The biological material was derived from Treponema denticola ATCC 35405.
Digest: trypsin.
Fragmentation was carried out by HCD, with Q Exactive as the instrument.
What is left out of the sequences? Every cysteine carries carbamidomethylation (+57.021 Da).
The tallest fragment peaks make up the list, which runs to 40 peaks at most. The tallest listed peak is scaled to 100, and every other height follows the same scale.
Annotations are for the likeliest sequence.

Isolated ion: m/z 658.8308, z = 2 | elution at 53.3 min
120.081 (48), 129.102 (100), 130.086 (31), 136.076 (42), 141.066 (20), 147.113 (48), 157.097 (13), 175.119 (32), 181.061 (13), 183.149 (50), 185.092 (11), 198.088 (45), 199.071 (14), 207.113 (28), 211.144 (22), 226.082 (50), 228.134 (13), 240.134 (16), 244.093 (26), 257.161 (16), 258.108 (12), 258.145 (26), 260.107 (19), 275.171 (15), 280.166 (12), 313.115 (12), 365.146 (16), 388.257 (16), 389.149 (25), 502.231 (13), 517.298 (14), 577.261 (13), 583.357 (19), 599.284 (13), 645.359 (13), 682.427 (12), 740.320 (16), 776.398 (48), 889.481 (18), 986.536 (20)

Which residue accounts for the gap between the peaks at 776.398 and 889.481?
The peaks are 113.083 apart, matching leucine or isoleucine (L/I) with residue mass 113.084.

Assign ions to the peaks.
147.113 y1; 275.171 y2; 388.257 y3; 517.298 y4; 645.359 y5; 776.398 y6; 889.481 y7; 986.536 y8; 244.093 b2; 129.102 y1-H2O; 130.086 y1-NH3; 257.161 y2-H2O; 258.145 y2-NH3; 226.082 b2-H2O; 313.115 b3-H2O; 389.149 internal-MQE; 502.231 internal-IMQE; 599.284 internal-PIMQE

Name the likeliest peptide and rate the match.
* ENSPIMQELQK (99%)

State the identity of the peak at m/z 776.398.
Assignment for m/z 776.398: y6, i.e. the last 6 residues (MQELQK), charge 1+.

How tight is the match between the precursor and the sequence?
By calculation the m/z is 658.8294, which means an error of +2.2 ppm.

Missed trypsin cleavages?
Count: 0.

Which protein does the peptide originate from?
diguanylate cyclase (TDE_2726, Q73J50), residues 149 to 159.